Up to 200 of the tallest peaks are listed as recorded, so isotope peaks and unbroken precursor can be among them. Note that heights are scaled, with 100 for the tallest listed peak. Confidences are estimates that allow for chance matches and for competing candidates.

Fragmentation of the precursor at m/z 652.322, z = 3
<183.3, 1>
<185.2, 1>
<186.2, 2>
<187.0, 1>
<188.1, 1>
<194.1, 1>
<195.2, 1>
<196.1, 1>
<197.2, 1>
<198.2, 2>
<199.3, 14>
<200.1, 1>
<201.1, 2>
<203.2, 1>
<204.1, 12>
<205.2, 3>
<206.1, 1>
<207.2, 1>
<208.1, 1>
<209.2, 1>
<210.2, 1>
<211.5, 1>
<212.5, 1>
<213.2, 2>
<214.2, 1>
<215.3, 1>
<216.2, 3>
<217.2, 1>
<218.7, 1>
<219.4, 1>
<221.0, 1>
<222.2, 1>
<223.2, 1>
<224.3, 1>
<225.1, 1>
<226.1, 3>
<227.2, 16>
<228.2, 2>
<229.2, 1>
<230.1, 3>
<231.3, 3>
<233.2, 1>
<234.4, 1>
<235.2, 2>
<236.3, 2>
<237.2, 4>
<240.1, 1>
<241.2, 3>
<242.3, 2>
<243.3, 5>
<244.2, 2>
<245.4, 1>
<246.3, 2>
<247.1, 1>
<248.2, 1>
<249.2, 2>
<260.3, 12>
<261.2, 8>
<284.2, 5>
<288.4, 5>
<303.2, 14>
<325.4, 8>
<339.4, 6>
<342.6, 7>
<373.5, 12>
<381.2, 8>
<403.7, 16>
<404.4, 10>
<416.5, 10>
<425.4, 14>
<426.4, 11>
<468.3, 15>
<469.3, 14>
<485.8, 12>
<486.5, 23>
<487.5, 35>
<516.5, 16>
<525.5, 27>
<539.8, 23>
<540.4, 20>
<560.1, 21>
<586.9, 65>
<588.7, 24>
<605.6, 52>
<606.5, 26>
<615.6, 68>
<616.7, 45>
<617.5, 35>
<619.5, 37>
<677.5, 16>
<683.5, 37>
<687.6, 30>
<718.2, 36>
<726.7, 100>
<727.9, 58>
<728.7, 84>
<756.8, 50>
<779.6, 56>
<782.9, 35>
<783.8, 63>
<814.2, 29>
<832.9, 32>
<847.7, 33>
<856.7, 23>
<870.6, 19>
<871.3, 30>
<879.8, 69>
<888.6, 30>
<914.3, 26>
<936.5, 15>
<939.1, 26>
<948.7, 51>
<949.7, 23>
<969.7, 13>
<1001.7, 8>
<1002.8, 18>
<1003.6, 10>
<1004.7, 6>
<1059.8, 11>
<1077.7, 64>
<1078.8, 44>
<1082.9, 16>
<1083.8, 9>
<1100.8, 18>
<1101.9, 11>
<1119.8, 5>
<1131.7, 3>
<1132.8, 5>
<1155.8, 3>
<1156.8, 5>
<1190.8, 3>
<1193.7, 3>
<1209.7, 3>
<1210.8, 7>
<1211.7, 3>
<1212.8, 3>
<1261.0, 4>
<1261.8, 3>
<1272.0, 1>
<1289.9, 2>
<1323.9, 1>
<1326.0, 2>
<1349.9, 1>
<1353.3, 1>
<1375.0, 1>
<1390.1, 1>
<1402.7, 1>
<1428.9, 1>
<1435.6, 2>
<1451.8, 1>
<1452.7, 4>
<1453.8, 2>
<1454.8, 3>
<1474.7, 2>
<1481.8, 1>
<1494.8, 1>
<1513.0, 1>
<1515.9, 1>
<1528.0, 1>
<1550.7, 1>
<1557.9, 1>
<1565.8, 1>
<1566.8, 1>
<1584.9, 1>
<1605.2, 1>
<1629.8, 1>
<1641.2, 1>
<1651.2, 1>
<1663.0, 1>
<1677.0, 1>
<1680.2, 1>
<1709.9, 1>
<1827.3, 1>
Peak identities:
  199.3 b2-NH3
  216.2 b2
  243.3 y2-NH3
  260.3 y2
  373.5 y3
  425.4 b4-H2O
  468.3 b8-H2O++ or y4-H2O
  486.5 y4
  525.5 b9-H2O++
  540.4 b5-H2O
  615.6 y5
  677.5 b6-H2O
  726.7 b12-H2O++
  728.7 y6
  756.8 y12++
  782.9 b13-H2O++
  814.2 y13++
  870.6 y14++ or y7-H2O
  888.6 y7
  914.3 y15++
  1002.8 y8
  1003.6 y8 isotope
  1131.7 y9
  1261.0 y10
  1261.8 y10 isotope
  1452.7 b12-NH3
  1453.8 b12-NH3 isotope
Leading candidate: QSLNDHEENC[+57.0215]LEIIIK
Posterior probability: 0.99
Formula: C82H135N23O30S; Share of listed intensity explained: 31%; Bond coverage: 13 of 15; Source protein: Peptide-N(4)-(N-acetyl-beta-glucosaminyl)asparagine amidase (NGLY1, Q96IV0); Species: Homo sapiens; Measured neutral mass: 1953.944 Da; Residues whose order the peaks leave open: D5-H6, I15-K16

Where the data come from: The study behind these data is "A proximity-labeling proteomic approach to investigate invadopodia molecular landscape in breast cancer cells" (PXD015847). Sample from Homo sapiens. Recorded for this sample: strain: MDA-MB-231; material: cells; extract: avidin pulldown of biotinylated proteins. Digest: trypsin. Note that the instrument was LTQ Orbitrap Velos. Fragment m/z values are accurate only to about 0.5.